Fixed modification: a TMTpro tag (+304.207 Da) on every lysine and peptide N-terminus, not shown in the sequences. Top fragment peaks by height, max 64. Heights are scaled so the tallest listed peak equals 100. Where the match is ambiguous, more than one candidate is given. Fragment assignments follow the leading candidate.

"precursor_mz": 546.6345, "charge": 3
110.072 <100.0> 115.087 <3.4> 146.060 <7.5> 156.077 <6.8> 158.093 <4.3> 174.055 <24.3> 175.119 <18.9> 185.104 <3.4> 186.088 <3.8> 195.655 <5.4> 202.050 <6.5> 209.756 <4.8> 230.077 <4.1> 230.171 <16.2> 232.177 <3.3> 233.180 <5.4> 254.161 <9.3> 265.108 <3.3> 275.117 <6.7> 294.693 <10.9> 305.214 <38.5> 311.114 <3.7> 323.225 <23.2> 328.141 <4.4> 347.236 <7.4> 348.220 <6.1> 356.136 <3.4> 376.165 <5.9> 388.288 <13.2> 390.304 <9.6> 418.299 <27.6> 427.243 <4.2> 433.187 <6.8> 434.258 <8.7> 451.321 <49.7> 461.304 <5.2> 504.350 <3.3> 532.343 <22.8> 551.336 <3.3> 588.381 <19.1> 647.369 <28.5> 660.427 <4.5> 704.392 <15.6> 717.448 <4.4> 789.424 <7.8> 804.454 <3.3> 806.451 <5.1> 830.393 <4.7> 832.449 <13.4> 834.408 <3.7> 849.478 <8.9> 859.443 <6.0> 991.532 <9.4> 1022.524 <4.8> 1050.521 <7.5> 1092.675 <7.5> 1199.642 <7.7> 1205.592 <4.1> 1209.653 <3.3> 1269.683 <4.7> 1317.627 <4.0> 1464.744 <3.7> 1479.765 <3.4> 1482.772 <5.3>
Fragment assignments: y1 +K 451.32; y2 +H 588.38; y2^2 294.69; y3 +W(+31.99) 806.45; y5 +GQ 991.53; b1 +I 418.30; b2 +N 532.34; b3 +D 647.37; b4 +G 704.39; b5 +Q 832.45; b6 +W(+31.99) 1050.52; y3-NH3 789.42; a1 390.30; a2 504.35; a5 804.45; a6 1022.52; int GQ-CO 158.09; int GQ 186.09; int ND 230.08; int W(+31.99)H-CO 328.14; int W(+31.99)H 356.14; imm. H 110.07; intact tag 305.21
Suggested sequence: INDGQW(+31.99)HK (strong)
PTMs: dioxidation on W6
Formula: C60[13C]14H114N16[15N]4O21
Monoisotopic mass: 1636.8818 Da
Precursor mass error: -0.1 ppm
From protein: Laminin subunit alpha-2 (LAMA2, P24043)
Location: 2842-2849
Protein's organism: Homo sapiens
Neutral mass: 1636.882 Da

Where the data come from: The sample originates from Homo sapiens. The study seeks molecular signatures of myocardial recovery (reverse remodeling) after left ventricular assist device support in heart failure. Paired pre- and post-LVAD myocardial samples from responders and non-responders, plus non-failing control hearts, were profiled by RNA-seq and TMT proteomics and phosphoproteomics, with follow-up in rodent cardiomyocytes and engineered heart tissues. The proteins were cleaved with trypsin. The experiment used Q Exactive HF-X as its mass spectrometer. Charge deconvolution was applied to those fragments whose charge was readable.